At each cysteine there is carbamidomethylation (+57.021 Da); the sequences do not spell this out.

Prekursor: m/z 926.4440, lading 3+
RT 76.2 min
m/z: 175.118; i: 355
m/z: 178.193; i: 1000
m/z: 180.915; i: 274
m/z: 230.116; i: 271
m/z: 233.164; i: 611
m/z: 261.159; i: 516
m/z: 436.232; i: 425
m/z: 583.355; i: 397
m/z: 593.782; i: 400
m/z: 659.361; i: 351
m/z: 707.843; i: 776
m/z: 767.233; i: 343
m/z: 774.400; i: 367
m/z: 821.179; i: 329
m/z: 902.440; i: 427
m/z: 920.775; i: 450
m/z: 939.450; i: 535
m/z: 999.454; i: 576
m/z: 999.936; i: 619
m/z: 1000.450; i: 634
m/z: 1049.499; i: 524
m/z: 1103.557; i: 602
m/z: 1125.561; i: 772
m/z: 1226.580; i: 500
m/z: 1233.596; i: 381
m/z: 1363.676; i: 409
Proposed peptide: FVRPSADEFHLDHTSVLSTSDFGGR
Certainty: good
Runners-up: none in contention
Formula: C122H181N35O40
Precursor error: -3.7 ppm
Intensity explained: 43%
Backbone bonds with an ion: 9 of 24
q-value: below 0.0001
Source protein: Rho GTPase-activating protein 35 (ARHGAP35, Q9NRY4)
Location: 42-66
Explained peaks:
m/z: 175.118; i: 355; ann: y1
m/z: 178.193; i: 1000; ann: unknown
m/z: 180.915; i: 274; ann: unknown
m/z: 230.116; i: 271; ann: unknown
m/z: 233.164; i: 611; ann: unknown
m/z: 261.159; i: 516; ann: unknown
m/z: 436.232; i: 425; ann: y4
m/z: 583.355; i: 397; ann: unknown
m/z: 593.782; i: 400; ann: b10^2+
m/z: 659.361; i: 351; ann: unknown
m/z: 707.843; i: 776; ann: b12^2+
m/z: 767.233; i: 343; ann: unknown
m/z: 774.400; i: 367; ann: unknown
m/z: 821.179; i: 329; ann: unknown
m/z: 902.440; i: 427; ann: b8
m/z: 920.775; i: 450; ann: prec-17^3+
m/z: 939.450; i: 535; ann: y9
m/z: 999.454; i: 576; ann: unknown
m/z: 999.936; i: 619; ann: unknown
m/z: 1000.450; i: 634; ann: unknown
m/z: 1049.499; i: 524; ann: b9
m/z: 1103.557; i: 602; ann: unknown
m/z: 1125.561; i: 772; ann: y11
m/z: 1226.580; i: 500; ann: y12
m/z: 1233.596; i: 381; ann: unknown
m/z: 1363.676; i: 409; ann: y13

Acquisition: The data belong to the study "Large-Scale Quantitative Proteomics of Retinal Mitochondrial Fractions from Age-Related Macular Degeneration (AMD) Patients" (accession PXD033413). Biological source: Homo sapiens. Conditions of this sample: material: retinal pigment epithelium, organelle-enriched fraction; clinical group: early AMD (Minnesota Grading System stage 2). Proteolysis: trypsin. Instrument used: Orbitrap Fusion Lumos.